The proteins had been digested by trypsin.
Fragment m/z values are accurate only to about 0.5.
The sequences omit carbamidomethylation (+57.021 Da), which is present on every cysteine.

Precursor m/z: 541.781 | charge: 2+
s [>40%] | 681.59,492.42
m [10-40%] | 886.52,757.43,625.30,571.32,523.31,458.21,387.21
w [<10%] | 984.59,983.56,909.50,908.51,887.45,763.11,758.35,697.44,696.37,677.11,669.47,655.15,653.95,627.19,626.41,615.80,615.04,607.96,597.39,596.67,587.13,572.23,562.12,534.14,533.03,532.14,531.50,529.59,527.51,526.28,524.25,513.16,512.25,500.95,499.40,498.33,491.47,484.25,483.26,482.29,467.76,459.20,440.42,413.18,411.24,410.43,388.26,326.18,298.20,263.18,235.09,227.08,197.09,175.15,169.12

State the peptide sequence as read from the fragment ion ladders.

Precursor neutral mass is 1081.547 Da (m/z 541.781, charge state 2+).

y ladder as read from the C-terminus, with water plus a proton (19.018) as the base:
y1 175.15: +156.13 = R
y3 387.21: +212.06 = possibly D + P, or L/I + V
y4 458.21: +71.00 = A
y5 571.32: +113.11 = L/I
y6 757.43: +186.11 = W
y7 886.52: +129.09 = E
y8 983.56: +97.04 = P
From: last y ion; to: whole peptide (MH+); difference: 98.99 = V

b ladder, read from the N-terminal end, beginning with a proton (1.007):
b2 197.09: +196.08 = possibly P + V
b3 326.18: +129.09 = E
b4 512.25: +186.07 = W
b5 625.30: +113.05 = L/I
b6 696.37: +71.07 = A
b8 908.51: +212.14 = possibly D + P, or L/I + V
(MH+ - H2O) less the final b ion: 156.03 = R

The steps fix VPEWLA[212.14 Da]R, where a mass stands for residues that they leave open. L stands for leucine or isoleucine, which have the same mass.

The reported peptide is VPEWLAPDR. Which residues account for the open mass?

- PD: calculated 212.080, observed 212.14
Calculated mass 1081.556 Da; observed 1081.547 Da.

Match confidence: high, 99%
Peaks accounted for: {"y(1) +R": 175.15, "y(3) +PD": 387.21, "y(4) +A": 458.21, "y(5) +L": 571.32, "y(6) +W": 757.43, "y(7) +E": 886.52, "y(8) +P": 983.56, "y(8)++": 492.42, "b(2) +VP": 197.09, "b(3) +E": 326.18, "b(4) +W": 512.25, "b(5) +L": 625.30, "b(6) +A": 696.37, "b(8) +PD": 908.51, "a(4)": 484.25, "a(5)": 597.39, "p-H2O++": 533.03, "y(3) M+1": 388.26, "y(4) M+1": 459.20, "b(4) M+1": 513.16, "y(5) M+1": 572.23, "b(6) M+1": 697.44, "y(6) M+1": 758.35, "y(7) M+1": 887.45, "b(8) M+1": 909.50, "y(8) M+1": 984.59}